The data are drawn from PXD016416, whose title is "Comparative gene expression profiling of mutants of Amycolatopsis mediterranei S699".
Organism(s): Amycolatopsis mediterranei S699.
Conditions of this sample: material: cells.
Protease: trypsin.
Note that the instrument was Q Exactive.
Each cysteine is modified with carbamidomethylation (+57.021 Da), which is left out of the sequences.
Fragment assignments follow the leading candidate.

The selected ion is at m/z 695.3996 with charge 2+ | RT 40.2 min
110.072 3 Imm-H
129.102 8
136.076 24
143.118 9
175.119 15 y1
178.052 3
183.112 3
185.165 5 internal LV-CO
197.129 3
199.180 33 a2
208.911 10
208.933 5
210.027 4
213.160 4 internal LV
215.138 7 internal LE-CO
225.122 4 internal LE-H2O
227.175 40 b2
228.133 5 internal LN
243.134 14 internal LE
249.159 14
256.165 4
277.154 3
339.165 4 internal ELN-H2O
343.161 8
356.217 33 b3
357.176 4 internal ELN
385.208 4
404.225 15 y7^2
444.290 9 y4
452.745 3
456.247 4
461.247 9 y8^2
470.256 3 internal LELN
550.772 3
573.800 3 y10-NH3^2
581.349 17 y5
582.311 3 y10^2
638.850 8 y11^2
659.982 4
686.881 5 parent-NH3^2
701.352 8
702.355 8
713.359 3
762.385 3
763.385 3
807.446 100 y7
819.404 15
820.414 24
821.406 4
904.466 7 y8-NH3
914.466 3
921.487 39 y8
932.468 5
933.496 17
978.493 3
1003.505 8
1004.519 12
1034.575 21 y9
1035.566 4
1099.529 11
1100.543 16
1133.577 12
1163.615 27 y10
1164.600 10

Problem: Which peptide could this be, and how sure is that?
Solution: ILELNPEHGLVR
Chance of being right: 99%

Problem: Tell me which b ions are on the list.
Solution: b2 and b3.

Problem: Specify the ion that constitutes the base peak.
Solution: The ion at m/z 807.446 is y7, corresponding to the last 7 residues (PEHGLVR), charge 1+.